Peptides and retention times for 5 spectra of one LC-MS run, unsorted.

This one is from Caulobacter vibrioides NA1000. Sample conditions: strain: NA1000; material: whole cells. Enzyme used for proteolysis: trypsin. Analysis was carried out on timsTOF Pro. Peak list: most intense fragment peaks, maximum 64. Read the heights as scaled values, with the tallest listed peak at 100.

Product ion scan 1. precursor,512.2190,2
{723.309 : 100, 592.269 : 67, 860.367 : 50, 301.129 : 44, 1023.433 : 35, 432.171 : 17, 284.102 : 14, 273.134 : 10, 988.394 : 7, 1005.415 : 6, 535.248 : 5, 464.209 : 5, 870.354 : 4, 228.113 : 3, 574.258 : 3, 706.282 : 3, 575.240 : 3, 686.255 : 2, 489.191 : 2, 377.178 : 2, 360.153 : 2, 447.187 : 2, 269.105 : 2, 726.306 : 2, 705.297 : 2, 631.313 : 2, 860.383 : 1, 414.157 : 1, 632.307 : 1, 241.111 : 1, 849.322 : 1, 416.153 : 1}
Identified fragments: 723.31 [y7]; 592.27 [y6]; 860.37 [y8]; 301.13 [b2]; 1023.43 [precursor]; 432.17 [b3]; 273.13 [a2]; 535.25 [y5]; 464.21 [y4]; 574.26 [y6-H2O]; 706.28 [y7-NH3]; 575.24 [y6-NH3]; 489.19 [b4]; 377.18 [y3]; 360.15 [y3-NH3]; 447.19 [y4-NH3]; 269.11 [internal HM]; 705.30 [y7-H2O]; 414.16 [b3-H2O]; 241.11 [internal HM-CO]; 849.32 [b8]
Peptide matches:
1) YHMGASSDR - 0.99
Eluted at 12.5 min

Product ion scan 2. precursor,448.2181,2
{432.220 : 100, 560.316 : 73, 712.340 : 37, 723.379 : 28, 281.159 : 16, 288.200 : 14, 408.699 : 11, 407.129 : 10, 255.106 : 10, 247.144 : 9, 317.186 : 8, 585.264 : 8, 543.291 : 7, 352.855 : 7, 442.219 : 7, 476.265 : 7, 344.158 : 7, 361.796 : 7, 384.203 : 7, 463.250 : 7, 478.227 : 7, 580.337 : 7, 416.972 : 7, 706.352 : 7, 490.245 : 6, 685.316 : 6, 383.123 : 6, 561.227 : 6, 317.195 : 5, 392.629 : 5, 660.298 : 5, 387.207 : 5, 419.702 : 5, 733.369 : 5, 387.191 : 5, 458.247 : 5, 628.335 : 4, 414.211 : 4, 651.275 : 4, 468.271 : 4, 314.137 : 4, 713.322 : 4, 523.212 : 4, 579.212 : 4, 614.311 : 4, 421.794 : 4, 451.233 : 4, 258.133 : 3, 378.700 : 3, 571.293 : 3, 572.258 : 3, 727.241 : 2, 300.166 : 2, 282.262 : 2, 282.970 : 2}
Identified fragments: 432.22 [y4]; 560.32 [y5]; 723.38 [y6]; 543.29 [y5-NH3]; 478.23 [internal YKDA]; 706.35 [y6-NH3]; 561.23 [b5-H2O]; 317.20 [y3]; 419.70 [y7²⁺]; 414.21 [y4-H2O]; 300.17 [y3-NH3]
Peptide matches:
1) GDYKDAAR - 0.99
Eluted at 10.4 min

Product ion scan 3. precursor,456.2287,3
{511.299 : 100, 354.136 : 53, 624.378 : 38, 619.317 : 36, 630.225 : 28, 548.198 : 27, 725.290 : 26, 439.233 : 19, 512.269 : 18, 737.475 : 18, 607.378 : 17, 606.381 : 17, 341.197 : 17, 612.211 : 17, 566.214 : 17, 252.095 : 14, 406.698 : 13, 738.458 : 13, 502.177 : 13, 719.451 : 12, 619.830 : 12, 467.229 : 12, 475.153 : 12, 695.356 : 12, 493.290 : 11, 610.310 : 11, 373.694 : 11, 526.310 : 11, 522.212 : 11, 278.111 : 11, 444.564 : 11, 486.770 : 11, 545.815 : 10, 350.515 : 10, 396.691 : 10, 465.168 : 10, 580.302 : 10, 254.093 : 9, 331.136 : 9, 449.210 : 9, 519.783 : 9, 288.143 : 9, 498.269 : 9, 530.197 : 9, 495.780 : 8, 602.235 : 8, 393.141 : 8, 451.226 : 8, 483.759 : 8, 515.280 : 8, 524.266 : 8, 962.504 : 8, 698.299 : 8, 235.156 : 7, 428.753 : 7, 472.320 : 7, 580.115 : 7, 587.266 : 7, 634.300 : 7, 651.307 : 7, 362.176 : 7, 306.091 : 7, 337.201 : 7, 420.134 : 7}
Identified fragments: 511.30 [y5]; 624.38 [y6]; 619.32 [y11²⁺]; 630.23 [b5]; 725.29 [b6-H2O]; 737.48 [y7]; 341.20 [y3]; 612.21 [b5-H2O]; 467.23 [internal TDHL]; 475.15 [b4-H2O]; 610.31 [y11-H2O²⁺]; 486.77 [y9-NH3²⁺]; 545.82 [y10²⁺]; 962.50 [b9-CH4SO]
Peptide matches:
1) EM(+15.99)TDHLIGLGHK - 0.99
Eluted at 22.6 min

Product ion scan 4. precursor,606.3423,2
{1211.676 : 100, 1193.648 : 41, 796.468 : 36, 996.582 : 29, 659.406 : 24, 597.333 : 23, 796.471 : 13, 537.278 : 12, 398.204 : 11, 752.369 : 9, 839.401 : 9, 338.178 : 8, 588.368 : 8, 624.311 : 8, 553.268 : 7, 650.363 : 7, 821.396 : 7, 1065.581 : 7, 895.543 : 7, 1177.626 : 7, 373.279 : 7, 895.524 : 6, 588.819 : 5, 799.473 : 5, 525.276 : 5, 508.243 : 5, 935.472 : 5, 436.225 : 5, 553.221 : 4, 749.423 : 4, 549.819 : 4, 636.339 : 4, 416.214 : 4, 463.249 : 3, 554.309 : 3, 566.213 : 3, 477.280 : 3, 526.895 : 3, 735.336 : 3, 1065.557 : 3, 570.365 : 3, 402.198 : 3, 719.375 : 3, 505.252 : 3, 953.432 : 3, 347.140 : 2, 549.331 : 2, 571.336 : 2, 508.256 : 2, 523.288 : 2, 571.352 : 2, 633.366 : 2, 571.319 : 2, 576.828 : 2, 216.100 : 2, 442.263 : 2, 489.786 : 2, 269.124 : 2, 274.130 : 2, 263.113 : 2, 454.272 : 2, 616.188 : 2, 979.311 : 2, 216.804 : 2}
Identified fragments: 1211.68 [precursor]; 796.47 [y7]; 996.58 [y9]; 659.41 [y6]; 597.33 [precursor-H2O²⁺]; 398.20 [b4-H2O]; 752.37 [b7]; 839.40 [b8]; 588.37 [y5]; 624.31 [b6]; 553.27 [b5]; 821.40 [b8-H2O]; 895.54 [y8]; 373.28 [y3]; 525.28 [a5]; 935.47 [b9-NH3]; 416.21 [b4]; 735.34 [b7-NH3]; 1065.56 [b10]; 570.37 [y5-H2O]; 571.35 [y5-NH3]; 216.10 [b2]; 442.26 [internal QSLL]; 489.79 [y9-H2O²⁺]
Peptide matches:
1) NTTVHAQSLLK - 0.99
Eluted at 22.6 min

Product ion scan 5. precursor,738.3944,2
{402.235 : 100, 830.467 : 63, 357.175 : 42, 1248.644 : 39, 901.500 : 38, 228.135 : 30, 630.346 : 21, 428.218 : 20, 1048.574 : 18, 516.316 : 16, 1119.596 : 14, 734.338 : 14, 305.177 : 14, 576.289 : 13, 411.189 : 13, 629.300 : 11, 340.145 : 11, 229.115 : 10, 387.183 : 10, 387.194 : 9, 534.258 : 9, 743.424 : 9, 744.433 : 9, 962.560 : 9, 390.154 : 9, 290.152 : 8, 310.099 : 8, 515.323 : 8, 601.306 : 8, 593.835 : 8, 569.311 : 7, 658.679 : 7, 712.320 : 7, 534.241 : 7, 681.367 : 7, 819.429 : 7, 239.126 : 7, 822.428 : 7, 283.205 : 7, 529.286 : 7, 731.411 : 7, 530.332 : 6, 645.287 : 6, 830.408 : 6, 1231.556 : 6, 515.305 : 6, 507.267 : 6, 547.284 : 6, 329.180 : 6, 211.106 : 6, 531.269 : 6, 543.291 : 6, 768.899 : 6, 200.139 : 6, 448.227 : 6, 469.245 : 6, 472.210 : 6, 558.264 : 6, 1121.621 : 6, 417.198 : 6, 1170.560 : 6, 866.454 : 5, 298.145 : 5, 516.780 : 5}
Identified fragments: 402.24 [y4]; 830.47 [y8]; 357.18 [b3]; 1248.64 [y12]; 901.50 [y9]; 228.14 [b2]; 630.35 [y6]; 428.22 [b4]; 1048.57 [y10]; 1119.60 [y11]; 305.18 [y3]; 411.19 [b4-NH3]; 629.30 [b6-NH3]; 340.15 [b3-NH3]; 743.42 [y7]; 290.15 [internal AFA]; 515.32 [y5]; 681.37 [y13²⁺]; 329.18 [a3]; 211.11 [b2-NH3]; 200.14 [a2]; 558.26 [b5-NH3]
Peptide matches:
1) NIEAFASLDLPGTK - 0.99
Eluted at 41.2 min